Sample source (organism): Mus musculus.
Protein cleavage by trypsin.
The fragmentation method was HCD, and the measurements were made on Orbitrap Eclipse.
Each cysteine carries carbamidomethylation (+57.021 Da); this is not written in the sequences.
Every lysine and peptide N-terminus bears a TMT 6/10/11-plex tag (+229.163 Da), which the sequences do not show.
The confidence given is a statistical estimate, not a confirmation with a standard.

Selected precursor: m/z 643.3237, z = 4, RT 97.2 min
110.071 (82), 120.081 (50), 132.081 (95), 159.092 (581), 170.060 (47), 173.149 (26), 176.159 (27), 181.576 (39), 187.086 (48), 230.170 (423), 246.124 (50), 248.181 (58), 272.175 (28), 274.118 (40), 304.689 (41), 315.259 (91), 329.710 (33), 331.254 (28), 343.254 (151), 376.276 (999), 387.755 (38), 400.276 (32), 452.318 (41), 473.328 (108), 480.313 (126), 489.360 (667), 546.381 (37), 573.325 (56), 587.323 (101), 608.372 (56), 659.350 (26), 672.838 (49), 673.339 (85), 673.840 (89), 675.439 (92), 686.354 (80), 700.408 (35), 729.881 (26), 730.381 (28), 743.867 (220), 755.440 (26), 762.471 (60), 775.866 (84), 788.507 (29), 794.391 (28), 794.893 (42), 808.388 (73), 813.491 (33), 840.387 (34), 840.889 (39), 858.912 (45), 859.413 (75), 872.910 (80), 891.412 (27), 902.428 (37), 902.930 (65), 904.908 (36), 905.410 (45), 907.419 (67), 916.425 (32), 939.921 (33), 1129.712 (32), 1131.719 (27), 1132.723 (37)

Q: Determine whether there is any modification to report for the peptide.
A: Yes. On the peptide: oxidation on M8.

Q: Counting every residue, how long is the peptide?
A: 16 amino acid residues.

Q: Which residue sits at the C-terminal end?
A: Lysine (K).

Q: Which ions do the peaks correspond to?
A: 376.276 y_1; 489.360 y_2; 675.439 y_3; 762.471 y_4; 343.254 b_1; 480.313 b_2; 608.372 b_3; 304.689 b_3++; 755.440 b_4; 587.323 b_7++; 775.866 b_10++; 840.387 b_11++; 904.908 b_12++; 329.710 y_3-NH3++; 315.259 a_1; 452.318 a_2; 246.124 internal SW-CO; 274.118 internal SW; 110.071 imm(H); 120.081 imm(F); 159.092 imm(W); 230.170 cleaved tag; 840.889 b_11++ iso1; 905.410 b_12++ iso1

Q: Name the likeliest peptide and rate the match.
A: LHQFFRDM[Oxidation]DDEESWIK 99%